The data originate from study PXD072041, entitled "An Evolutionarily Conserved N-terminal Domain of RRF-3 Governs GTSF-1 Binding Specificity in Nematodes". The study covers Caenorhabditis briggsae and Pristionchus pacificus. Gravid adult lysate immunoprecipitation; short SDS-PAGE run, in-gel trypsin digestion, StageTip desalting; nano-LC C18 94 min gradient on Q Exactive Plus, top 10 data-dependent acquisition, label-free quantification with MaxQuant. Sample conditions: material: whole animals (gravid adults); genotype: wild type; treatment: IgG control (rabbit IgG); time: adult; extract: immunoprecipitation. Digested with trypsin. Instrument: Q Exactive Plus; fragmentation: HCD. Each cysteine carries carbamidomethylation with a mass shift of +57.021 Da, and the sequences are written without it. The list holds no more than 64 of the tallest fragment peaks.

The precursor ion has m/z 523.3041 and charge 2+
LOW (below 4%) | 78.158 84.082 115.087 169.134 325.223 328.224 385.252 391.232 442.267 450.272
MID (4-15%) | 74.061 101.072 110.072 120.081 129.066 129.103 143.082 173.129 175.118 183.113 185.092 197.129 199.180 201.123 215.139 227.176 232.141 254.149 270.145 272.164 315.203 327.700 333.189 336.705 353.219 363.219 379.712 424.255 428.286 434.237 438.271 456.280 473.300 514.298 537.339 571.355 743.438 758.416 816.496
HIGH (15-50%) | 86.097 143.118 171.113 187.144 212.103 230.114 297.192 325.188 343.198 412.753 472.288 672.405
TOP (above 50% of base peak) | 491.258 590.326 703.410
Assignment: GATILVGTTGR
Reliability: 0.99
Mods: none | Elemental formula: C44H80N14O15 | Calculated monoisotopic mass: 1044.5928 Da | Precursor error: +0.8 ppm | Bond coverage: 9 of 10 | Taxon: Pristionchus pacificus | Precursor neutral mass: 1044.594 Da
Fragment matches: imm(T) = 74.061, imm(L/I) = 86.097, a2+ = 101.072, b2+ = 129.066, y1+ = 175.118, TI-CO internal = 187.144, TI-H2O internal = 197.129, IL-CO internal = 199.180, b3-H2O+ = 212.103, TI internal = 215.139, IL internal = 227.176, b3+ = 230.114, y2+ = 232.141, a4+ = 315.203, b4-H2O+ = 325.188, TIL internal = 328.224, y3+ = 333.189, b4+ = 343.198, a5+ = 428.286, y4+ = 434.237, b5-H2O+ = 438.271, y9-H2O++ = 450.272, b5+ = 456.280, y5+ = 491.258, p-H2O++ = 514.298, b6-H2O+ = 537.339, y6+ = 590.326, y7+ = 703.410, y8+ = 816.496